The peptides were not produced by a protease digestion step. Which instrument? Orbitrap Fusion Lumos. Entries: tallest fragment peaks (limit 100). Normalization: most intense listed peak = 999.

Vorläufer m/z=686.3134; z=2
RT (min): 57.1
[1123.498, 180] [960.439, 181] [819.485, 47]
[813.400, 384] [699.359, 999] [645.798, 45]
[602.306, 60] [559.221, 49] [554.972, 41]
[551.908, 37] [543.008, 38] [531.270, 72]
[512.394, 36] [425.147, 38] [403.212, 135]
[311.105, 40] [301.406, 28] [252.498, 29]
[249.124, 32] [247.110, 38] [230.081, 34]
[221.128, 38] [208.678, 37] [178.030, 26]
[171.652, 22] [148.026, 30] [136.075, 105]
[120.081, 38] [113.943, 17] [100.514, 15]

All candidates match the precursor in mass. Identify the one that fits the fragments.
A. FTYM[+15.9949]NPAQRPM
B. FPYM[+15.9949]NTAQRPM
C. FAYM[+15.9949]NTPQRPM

A, sequence FTYM[+15.9949]NPAQRPM.

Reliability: firm
Annotation:
120.08 imm F
136.08 imm Y
221.13 a_2+
247.11 y_2+
249.12 b_2+
311.11 internal YM[+15.9949]
403.21 y_3+
425.15 internal YM[+15.9949]N
531.27 y_4+
559.22 b_4+
602.31 y_5+
699.36 y_6+
813.40 y_7+
960.44 y_8+
1123.50 y_9+